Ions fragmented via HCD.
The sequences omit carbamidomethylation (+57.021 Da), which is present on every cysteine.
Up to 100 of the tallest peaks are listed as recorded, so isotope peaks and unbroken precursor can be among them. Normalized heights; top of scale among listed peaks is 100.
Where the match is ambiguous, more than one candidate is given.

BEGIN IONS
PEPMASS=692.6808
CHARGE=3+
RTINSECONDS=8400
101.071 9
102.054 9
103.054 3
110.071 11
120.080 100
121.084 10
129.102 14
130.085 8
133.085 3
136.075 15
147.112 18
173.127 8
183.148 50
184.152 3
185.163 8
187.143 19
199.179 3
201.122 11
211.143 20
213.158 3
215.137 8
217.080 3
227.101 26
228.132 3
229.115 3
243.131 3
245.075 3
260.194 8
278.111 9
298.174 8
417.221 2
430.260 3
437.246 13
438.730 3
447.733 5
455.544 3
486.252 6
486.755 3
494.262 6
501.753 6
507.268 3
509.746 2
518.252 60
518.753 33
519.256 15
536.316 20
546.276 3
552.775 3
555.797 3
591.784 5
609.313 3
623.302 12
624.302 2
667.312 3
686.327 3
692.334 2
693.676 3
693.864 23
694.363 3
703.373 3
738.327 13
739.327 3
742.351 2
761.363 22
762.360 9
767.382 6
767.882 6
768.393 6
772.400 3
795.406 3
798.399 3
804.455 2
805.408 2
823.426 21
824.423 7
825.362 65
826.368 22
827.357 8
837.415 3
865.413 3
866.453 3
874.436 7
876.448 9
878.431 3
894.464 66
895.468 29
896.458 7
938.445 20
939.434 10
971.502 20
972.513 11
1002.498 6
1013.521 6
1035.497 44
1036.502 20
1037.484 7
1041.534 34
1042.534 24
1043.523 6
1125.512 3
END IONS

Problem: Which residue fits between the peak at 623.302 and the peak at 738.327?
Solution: Here the gap is 115.025, a match for aspartate (D) with its residue mass of 115.027.

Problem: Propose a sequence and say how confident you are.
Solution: {"SLVHVGTEAFPISDESM[Oxidation]IK": 0.99}

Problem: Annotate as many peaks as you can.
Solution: Imm-E (102.054), Imm-H (110.071), Imm-F (120.080), Imm-F iso1 (121.084), y1-18 (129.102), y1-17 (130.085), y1 (147.112), a2 (173.127), PI-28 internal (183.148), PI-28 internal iso1 (184.152), LV-28 internal (185.163), b2 (201.122), PI internal (211.143), LV internal (213.158), ES internal (217.080), DE internal (245.075), y2 (260.194), PIS internal (298.174), y4-64 (430.260), b4 (437.246), b9-18(2+) (438.730), b9(2+) (447.733), y9-64(2+) (486.252), y9-64(2+) iso1 (486.755), y4 (494.262), y9(2+) (518.252), y9(2+) iso1 (518.753), y9(2+) iso2 (519.256), b5 (536.316), y10(2+) (591.784), y5 (623.302), y5 iso1 (624.302), y6 (738.327), y6 iso1 (739.327), y13(2+) (742.351), y7-64 (761.363), y7-64 iso1 (762.360), b8-18 (805.408), b8 (823.426), b8 iso1 (824.423), y7 (825.362), y7 iso1 (826.368), b9-18 (876.448), b9 (894.464), b9 iso1 (895.468), y8 (938.445), y9-64 (971.502), y9-64 iso1 (972.513), y9 (1035.497), y9 iso1 (1036.502), b10 (1041.534), b10 iso1 (1042.534)

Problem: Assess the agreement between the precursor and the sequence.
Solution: From the calculated m/z, 692.6821, an error of -1.9 ppm follows.